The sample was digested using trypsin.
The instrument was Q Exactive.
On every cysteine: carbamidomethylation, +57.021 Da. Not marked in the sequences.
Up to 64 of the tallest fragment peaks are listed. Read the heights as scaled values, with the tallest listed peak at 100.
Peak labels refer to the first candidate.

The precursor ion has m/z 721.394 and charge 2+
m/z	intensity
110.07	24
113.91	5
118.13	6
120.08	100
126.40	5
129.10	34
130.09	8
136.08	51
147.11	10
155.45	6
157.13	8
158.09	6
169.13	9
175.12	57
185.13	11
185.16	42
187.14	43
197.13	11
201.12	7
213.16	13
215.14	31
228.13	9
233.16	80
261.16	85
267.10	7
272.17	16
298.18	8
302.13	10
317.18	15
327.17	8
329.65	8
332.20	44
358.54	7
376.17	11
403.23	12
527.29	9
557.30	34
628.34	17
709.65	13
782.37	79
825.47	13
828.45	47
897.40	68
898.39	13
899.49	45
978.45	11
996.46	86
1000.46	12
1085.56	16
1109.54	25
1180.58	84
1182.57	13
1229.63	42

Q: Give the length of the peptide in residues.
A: Length: 14 residues.

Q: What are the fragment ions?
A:
mz,ion
175.12,y1
828.45,y8
899.49,y9
1229.63,y12
185.16,a2
557.30,y5
628.34,y6
1085.56,y10
213.16,b2
403.23,y3
158.09,y1-NH3

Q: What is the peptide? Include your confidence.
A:
  LVGSWASLAPGIDR (near certain, 99%)